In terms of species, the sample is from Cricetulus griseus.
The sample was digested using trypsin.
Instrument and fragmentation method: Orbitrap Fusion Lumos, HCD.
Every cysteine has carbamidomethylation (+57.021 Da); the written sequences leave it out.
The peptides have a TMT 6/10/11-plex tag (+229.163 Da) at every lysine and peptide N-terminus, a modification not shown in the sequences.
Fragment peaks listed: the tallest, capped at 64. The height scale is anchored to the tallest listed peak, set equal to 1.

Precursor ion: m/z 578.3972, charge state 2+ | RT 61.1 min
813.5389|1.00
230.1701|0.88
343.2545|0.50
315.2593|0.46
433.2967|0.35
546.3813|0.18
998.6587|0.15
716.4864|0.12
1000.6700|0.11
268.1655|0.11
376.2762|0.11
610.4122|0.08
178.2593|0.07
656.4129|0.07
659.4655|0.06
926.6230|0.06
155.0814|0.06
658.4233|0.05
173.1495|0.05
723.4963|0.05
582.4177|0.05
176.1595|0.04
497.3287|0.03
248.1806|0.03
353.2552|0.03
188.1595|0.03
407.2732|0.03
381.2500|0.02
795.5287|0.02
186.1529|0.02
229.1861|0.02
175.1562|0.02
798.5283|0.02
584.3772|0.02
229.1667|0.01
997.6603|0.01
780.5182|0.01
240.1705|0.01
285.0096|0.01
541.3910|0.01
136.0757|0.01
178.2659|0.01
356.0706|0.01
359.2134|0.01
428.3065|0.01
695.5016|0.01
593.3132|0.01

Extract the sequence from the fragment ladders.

The precursor has m/z 578.3972 and charge 2+, which gives a neutral mass of 1154.780 Da.

y series, reading in from the C-terminus, initial value water plus a proton (19.018):
y1 376.2762: +357.2584 = K(+229.16)
y2 433.2967: +57.0205 = G
y3 546.3813: +113.0846 = L/I
y4 659.4655: +113.0842 = L/I
y5 716.4864: +57.0209 = G
y6 813.5389: +97.0525 = P
Spacing between the final y ion and MH+: 342.25 = L/I with the terminal +229.16

b series read N-terminus first; origin at a proton (1.007):
b1 343.2545: +342.2472 = L/I with the terminal +229.16
b3 497.3287: +154.0742 = tentatively G + P, order unknown
b4 610.4122: +113.0835 = L/I
b5 723.4963: +113.0841 = L/I
b6 780.5182: +57.0219 = G
Spacing between the final b ion and MH+ minus water: 357.26 = K(+229.16)

This spectrum was matched to LPGLIGK, which has a computed mass of 1154.779 Da. These steps cannot tell L from I.

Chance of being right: 99%
Fragment annotation: {"376.2762": "y1", "433.2967": "y2", "546.3813": "y3", "659.4655": "y4", "716.4864": "y5", "813.5389": "y6", "407.2732": "y6^2", "343.2545": "b1", "497.3287": "b3", "610.4122": "b4", "723.4963": "b5", "780.5182": "b6", "315.2593": "a1", "582.4177": "a4", "695.5016": "a5", "155.0814": "internal PG", "268.1655": "internal PGL", "381.2500": "internal PGLI", "230.1701": "tag ion"}